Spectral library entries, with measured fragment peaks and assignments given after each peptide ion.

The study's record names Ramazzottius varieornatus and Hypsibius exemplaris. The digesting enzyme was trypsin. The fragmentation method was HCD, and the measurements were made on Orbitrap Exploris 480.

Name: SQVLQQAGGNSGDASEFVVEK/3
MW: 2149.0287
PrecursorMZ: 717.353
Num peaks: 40
181.0607 10
199.0712 8 b2-NH3
216.0980 100 b2
229.0932 7 internal GGN
240.0981 5
242.1495 11 internal LQ
257.1248 9 internal QQ
258.1462 11 y2-H2O
260.0878 7 internal SGD
276.1543 20 y2
311.1352 6
315.1665 72 b3
364.1511 6 internal SEF
375.2240 31 y3
428.2524 16 b4
471.1488 5
474.2928 12 y4
556.3088 10 b5
621.3616 21 y5
684.3724 11 b6
750.4052 17 y6
755.4054 10 b7
788.8785 6
789.3760 8
810.3689 6
811.3797 8
837.4359 42 y7
844.3963 5
853.4015 6
908.4760 33 y8
909.4633 13
910.4484 7
911.4368 9
1023.4985 25 y9
1080.5244 39 y10
1167.5497 19 y11
1377.6342 6 y14-H2O
1395.6500 11 y14
1396.6263 6
1466.6777 6 y15
Chance of being right: 0.99

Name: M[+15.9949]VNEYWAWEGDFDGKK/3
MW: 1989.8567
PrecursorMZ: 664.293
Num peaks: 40
155.1181 12
159.0918 100 imm(W)
186.1234 5 internal GK
187.0871 16
187.1454 5
216.0995 4 internal NE-CO
219.1162 24 a2
230.1295 4 internal WA-CO
244.0931 11 internal NE
247.1103 7 b2
258.1243 7 internal WA
332.2277 15 y3
350.1530 5 internal YW
361.1533 4 b3
407.1577 10 internal NEY
421.1860 4 internal YWA
439.2072 6 y8-H2O^2
447.2585 5 y4
490.1953 11 b4
494.2589 7
532.7408 7 y9-NH3^2
541.2540 6 y9^2
589.2647 6 b5-CH4SO
594.3260 11 y5
638.2773 4
653.2584 10 b5
709.3527 5 y6
748.3447 4
766.3751 46 y7
775.3456 6 b6-CH4SO
839.3370 7 b6
846.3785 13 b7-CH4SO
877.4026 9 y8-H2O
878.4174 4
893.3596 4 b7-NH3
895.4180 43 y8
910.3812 10 b7
1081.4933 30 y9
1152.5374 22 y10
1338.5938 5 y11
Chance of being right: 0.99

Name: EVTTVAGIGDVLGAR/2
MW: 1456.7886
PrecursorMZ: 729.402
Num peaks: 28
201.1241 29 a2
215.1390 52
229.1189 21 b2
230.1148 22
243.1347 60
309.9732 10
310.1748 16
345.1445 14
387.2006 10
395.1972 19
413.2028 16 b4-H2O
457.2469 22
494.2634 12
515.3284 12 y5
570.3326 11
687.3794 34 y7
772.3881 48
857.4871 58 y9
871.4583 29
928.5208 100 y10
986.4847 57
987.4752 19
1027.5906 18 y11
1097.5081 17
1128.6372 22 y12
1215.5812 51
1216.6133 22
1435.1536 10
Chance of being right: 0.99

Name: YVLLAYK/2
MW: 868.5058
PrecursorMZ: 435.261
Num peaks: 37
101.0714 2
105.0842 1
120.0813 2
122.0818 1
129.1019 8 y1-H2O
130.0863 2 y1-NH3
136.0757 100 imm(Y)
147.1126 12 y1
157.0602 2
194.2668 1
199.1809 4 internal LL-CO
202.1075 4
207.1137 4
213.1609 2 internal VL
227.1756 11 internal LL
235.1129 2
235.1178 1
235.1442 69 a2
235.1748 3
263.1390 16 b2
292.1664 2 y2-H2O
298.2128 13 internal LLA
310.1766 20 y2
326.2458 3 internal VLL
376.1979 2
381.2138 17 y3
397.2793 2 internal VLLA
433.2816 3
447.2575 2
494.2985 14 y4
517.6031 2
539.2645 2
607.3821 40 y5
650.2898 3
706.4496 14 y6
746.4449 2
891.9436 1
Chance of being right: 0.99